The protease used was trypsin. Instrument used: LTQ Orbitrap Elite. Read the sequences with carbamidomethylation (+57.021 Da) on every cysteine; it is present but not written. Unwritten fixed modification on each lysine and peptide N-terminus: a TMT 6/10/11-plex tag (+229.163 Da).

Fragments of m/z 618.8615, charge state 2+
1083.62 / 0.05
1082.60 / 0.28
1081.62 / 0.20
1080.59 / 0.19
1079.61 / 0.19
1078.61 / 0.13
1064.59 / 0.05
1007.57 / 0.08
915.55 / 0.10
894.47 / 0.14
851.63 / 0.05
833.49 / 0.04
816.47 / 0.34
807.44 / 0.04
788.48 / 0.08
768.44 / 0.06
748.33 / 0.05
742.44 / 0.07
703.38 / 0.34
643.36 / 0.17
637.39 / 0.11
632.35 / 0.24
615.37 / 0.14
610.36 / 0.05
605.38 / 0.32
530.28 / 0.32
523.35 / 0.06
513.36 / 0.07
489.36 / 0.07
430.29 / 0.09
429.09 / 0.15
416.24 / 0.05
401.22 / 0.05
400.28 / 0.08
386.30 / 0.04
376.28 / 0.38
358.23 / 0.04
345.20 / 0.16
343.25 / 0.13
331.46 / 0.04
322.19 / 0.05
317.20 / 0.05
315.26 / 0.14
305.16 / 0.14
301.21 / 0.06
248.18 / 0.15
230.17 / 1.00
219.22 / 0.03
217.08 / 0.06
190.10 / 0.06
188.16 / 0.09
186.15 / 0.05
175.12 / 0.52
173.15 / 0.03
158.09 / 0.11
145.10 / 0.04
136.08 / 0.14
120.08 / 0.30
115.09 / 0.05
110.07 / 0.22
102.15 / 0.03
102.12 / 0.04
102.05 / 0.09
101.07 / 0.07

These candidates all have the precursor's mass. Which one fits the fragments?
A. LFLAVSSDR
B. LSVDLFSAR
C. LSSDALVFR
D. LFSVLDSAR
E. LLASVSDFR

C: LSSDALVFR. Matched b and y ions by option: 3 for A, 5 for B, 10 for C, 3 for D and 5 for E.

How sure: confident
Peak annotations:
175.12	y1 +R
322.19	y2 +F
605.38	y5 +ALV
807.44	y7 +SD
894.47	y8 +S
343.25	b1 +L
430.29	b2 +S
632.35	b4 +SD
703.38	b5 +A
816.47	b6 +L
158.09	y1-NH3
305.16	y2-NH3
315.26	a1
120.08	immonium F
230.17	whole tag